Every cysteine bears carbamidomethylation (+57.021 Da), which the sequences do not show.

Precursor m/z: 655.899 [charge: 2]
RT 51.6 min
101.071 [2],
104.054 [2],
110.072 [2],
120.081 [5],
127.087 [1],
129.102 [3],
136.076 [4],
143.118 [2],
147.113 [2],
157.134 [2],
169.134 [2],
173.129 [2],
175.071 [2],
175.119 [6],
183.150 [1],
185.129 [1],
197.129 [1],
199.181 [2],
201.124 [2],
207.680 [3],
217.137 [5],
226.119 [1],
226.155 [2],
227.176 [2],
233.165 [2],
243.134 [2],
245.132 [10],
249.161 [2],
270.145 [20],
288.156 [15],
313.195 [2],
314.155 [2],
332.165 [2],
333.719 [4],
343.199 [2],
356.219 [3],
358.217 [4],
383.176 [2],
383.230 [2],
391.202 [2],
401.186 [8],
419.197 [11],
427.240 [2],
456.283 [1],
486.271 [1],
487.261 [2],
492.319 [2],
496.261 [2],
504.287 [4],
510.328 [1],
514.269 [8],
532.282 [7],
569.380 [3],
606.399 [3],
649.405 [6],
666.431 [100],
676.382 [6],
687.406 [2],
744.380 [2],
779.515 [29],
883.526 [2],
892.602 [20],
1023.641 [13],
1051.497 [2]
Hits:
#1 SSIMLIPPLLAR - 99%
Molecular formula: C60H107N15O15S
Explained intensity: 80%
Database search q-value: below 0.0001
Neutral mass: 1309.783 Da
Order taken from the database: P8-A11
Interpreted peaks:
101.071 [2] n/a,
104.054 [2] M immonium,
110.072 [2] n/a,
120.081 [5] n/a,
127.087 [1] n/a,
129.102 [3] n/a,
136.076 [4] n/a,
143.118 [2] n/a,
147.113 [2] n/a,
157.134 [2] LA-CO internal,
169.134 [2] n/a,
173.129 [2] SI-CO internal,
175.071 [2] b2+,
175.119 [6] y1+,
183.150 [1] n/a,
185.129 [1] LA internal,
197.129 [1] n/a,
199.181 [2] LI-CO internal,
201.124 [2] SI internal,
207.680 [3] n/a,
217.137 [5] IM-CO internal,
226.119 [1] n/a,
226.155 [2] n/a,
227.176 [2] LI internal,
233.165 [2] n/a,
243.134 [2] n/a,
245.132 [10] IM internal,
249.161 [2] n/a,
270.145 [20] b3-H2O+,
288.156 [15] b3+,
313.195 [2] n/a,
314.155 [2] SIM-H2O internal,
332.165 [2] SIM internal,
333.719 [4] y6++,
343.199 [2] n/a,
356.219 [3] n/a,
358.217 [4] IML internal,
383.176 [2] n/a,
383.230 [2] n/a,
391.202 [2] a4+,
401.186 [8] b4-H2O+,
419.197 [11] b4+,
427.240 [2] n/a,
456.283 [1] n/a,
486.271 [1] n/a,
487.261 [2] n/a,
492.319 [2] PPLLA internal,
496.261 [2] n/a,
504.287 [4] a5+,
510.328 [1] n/a,
514.269 [8] b5-H2O+,
532.282 [7] b5+,
569.380 [3] y5+,
606.399 [3] n/a,
649.405 [6] y6-NH3+,
666.431 [100] y6+,
676.382 [6] n/a,
687.406 [2] n/a,
744.380 [2] n/a,
779.515 [29] y7+,
883.526 [2] n/a,
892.602 [20] y8+,
1023.641 [13] y9+,
1051.497 [2] n/a

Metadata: Sample organism: Burkholderia sp. H5.7(2011). Sample conditions: strain: SRS-46; genome: SAMN08567954; material: cells; treatment: untreated (no uranium); dose: 0 µM uranium; time: 1 day; medium: 4 M medium with 0.04% yeast extract. The proteins had been digested by trypsin. Instrument for these spectra: Q Exactive.